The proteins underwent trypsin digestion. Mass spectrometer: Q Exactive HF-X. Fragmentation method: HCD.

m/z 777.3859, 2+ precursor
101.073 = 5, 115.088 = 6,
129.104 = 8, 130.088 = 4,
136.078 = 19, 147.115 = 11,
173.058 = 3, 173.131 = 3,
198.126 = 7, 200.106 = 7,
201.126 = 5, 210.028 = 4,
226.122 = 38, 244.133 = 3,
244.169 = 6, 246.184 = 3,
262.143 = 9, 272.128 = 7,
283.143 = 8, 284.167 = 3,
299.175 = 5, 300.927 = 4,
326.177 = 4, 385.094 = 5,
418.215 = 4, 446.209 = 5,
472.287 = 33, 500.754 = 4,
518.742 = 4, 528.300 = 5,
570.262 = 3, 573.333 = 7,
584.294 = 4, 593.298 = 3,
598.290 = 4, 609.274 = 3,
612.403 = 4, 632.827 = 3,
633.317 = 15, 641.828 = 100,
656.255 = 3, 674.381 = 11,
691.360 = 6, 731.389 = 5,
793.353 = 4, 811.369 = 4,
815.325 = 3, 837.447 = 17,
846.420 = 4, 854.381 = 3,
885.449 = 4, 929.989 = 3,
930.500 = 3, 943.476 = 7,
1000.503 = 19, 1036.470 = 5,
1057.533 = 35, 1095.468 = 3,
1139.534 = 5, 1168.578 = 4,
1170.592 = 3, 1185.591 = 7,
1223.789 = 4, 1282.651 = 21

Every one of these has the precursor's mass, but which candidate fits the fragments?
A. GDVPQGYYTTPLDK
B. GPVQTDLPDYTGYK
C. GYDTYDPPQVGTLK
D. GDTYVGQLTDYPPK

A, sequence GDVPQGYYTTPLDK.

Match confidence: 99%
Assignments:
- 147.12: y1 +K
- 262.14: y2 +D
- 472.29: y4 +PL
- 573.33: y5 +T
- 674.38: y6 +T
- 837.45: y7 +Y
- 1000.50: y8 +Y
- 500.75: y8²⁺
- 1057.53: y9 +G
- 1185.59: y10 +Q
- 593.30: y10²⁺
- 1282.65: y11 +P
- 641.83: y11²⁺
- 691.36: y12²⁺ +V
- 173.06: b2 +GD
- 272.13: b3 +V
- 129.10: y1-H2O
- 130.09: y1-NH3
- 1168.58: y10-NH3
- 584.29: y10-H2O²⁺
- 632.83: y11-H2O²⁺
- 633.32: y11-NH3²⁺
- 244.13: a3
- 198.13: internal PQ-CO
- 226.12: internal PQ
- 283.14: internal PQG
- 326.18: internal PLD
- 446.21: internal PQGY
- 609.27: internal PQGYY
- 101.07: imm(Q)
- 136.08: imm(Y)